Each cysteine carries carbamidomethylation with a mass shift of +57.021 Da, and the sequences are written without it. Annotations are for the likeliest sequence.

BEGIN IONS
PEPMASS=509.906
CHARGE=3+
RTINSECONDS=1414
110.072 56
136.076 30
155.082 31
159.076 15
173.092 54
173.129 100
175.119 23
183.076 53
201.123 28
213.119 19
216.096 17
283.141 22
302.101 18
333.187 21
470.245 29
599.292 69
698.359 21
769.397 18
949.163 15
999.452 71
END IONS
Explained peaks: 110.072 -> imm H | 159.076 -> internal-AS | 173.092 -> a(2) | 173.129 -> internal-SL-CO | 175.119 -> y(1) | 183.076 -> b(2)-H2O | 201.123 -> internal-SL | 302.101 -> internal-DDA | 333.187 -> y(3) | 470.245 -> y(4) | 599.292 -> y(5) | 698.359 -> y(6) | 769.397 -> y(7) | 999.452 -> y(9)
Best match: EAGASLDDAVEHGTR, secure, 99%
Modified residues: none; Calculated monoisotopic mass: 1526.6961 Da; Bonds covered: 7 of 14; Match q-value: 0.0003; Precursor neutral mass: 1526.696 Da; Residues whose order the peaks leave open: E1-L6, G13-T14

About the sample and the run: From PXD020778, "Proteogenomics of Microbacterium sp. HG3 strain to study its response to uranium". Taxonomy: Microbacterium sp. Conditions of this sample: strain: HG3. Enzyme used for proteolysis: trypsin. The peptides were measured on Q Exactive HF.